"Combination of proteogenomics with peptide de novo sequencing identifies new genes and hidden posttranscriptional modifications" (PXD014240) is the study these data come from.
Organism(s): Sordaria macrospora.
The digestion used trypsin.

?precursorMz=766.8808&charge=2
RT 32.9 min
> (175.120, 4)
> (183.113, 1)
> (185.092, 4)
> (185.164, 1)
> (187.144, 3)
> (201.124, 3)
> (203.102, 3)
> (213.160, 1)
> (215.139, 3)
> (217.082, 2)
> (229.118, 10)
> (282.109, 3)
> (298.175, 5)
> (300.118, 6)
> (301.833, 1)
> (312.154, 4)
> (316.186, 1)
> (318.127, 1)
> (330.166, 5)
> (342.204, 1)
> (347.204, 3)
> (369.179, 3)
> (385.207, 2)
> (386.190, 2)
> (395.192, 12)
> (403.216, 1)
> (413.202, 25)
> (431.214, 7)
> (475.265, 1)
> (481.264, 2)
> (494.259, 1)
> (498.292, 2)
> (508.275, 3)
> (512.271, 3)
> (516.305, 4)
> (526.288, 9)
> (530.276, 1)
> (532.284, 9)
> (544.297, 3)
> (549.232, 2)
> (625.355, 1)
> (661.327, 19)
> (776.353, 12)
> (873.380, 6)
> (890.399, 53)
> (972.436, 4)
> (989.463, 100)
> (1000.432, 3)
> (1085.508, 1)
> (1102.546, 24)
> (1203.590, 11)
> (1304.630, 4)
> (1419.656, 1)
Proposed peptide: LDTTIVNDEGQTAR (very high, 99%)
PTMs: none
Monoisotopic mass: 1531.7478 Da
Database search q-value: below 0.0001
Protein's organism: Sordaria macrospora
Measured neutral mass: 1531.747 Da
Residues the ladder does not order: L1-D2, T12-A13
Peaks accounted for:
m/z 989.46: y9
m/z 890.40: y8
m/z 413.20: b4-H2O
m/z 1102.55: y10
m/z 661.33: y6
m/z 776.35: y7
m/z 1203.59: y11
m/z 229.12: b2
m/z 532.28: y5
m/z 526.29: b5-H2O
m/z 431.21: b4
m/z 300.12: DTT-H2O internal
m/z 298.18: TTI-H2O internal
m/z 330.17: b3
m/z 185.09: TT-H2O internal
m/z 516.31: a5
m/z 972.44: y9-NH3
m/z 312.15: b3-H2O
m/z 175.12: y1
m/z 544.30: b5
m/z 347.20: y3
m/z 215.14: TI internal
m/z 187.14: TI-CO internal
m/z 201.12: a2
m/z 203.10: TT internal
m/z 217.08: DT internal
m/z 625.36: b6-H2O
m/z 318.13: DTT internal
m/z 475.27: y4
m/z 185.16: IV-CO internal
m/z 403.22: a4
m/z 213.16: IV internal
m/z 316.19: TTI internal